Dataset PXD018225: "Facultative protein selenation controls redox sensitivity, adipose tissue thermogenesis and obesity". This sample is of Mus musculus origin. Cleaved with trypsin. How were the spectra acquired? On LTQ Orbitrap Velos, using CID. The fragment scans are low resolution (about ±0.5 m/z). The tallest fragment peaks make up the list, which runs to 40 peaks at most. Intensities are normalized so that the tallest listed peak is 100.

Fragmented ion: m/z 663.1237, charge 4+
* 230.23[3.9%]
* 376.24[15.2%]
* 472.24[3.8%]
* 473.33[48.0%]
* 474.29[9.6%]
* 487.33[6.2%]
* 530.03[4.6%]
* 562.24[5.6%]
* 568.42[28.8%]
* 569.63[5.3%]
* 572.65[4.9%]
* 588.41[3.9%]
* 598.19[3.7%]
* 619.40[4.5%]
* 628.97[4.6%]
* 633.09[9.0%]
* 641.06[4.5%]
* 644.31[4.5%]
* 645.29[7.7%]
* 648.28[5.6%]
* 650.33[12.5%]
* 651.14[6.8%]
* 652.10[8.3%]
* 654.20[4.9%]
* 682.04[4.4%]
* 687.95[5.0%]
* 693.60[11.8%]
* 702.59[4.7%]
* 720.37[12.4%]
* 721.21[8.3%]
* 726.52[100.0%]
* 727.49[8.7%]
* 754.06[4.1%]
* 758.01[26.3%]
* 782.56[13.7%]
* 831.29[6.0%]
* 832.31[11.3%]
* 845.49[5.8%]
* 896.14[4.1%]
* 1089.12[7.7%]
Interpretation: [TMT6plex]-RPFTQNLGLEELGIELDPK[TMT6plex] with a sodium ion in place of a proton (+21.982 Da); the site is not settled (good, 90%)
Annotation: 376.24 (y1); 473.33 (y2); 588.41 (y3); 568.42 (y8++); 633.09 (y9++); 754.06 (y11++); 782.56 (y12++); 896.14 (y14++); 487.33 (b6++); 628.97 (b9++); 693.60 (b10++); 758.01 (b11++); 1089.12 (b17++); 474.29 (y2 13C)